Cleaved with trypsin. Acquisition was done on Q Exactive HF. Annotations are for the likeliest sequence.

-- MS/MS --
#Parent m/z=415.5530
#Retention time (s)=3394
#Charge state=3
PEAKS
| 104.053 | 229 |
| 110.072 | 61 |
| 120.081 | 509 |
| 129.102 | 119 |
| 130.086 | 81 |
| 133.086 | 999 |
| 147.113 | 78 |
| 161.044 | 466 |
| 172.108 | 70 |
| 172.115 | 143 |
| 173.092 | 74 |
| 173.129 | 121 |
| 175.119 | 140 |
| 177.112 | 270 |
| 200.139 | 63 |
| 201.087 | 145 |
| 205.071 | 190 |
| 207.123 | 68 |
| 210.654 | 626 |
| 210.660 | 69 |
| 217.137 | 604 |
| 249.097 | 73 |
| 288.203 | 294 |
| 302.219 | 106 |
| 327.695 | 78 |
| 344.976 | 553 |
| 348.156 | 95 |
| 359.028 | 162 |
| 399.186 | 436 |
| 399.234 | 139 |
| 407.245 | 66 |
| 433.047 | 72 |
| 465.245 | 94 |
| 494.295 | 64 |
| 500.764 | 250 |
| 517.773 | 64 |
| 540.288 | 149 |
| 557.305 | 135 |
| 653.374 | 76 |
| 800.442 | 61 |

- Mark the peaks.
  104.053 (imm. M); 110.072 (imm. H); 120.081 (imm. F); 175.119 (y1); 217.137 (a2); 288.203 (y2); 348.156 (AEF internal); 465.245 (y7++); 500.764 (y8++); 540.288 (y4); 557.305 (y9++); 653.374 (y5); 800.442 (y6)

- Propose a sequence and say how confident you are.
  {"MIAEFIHDLR": "confident, 99%"}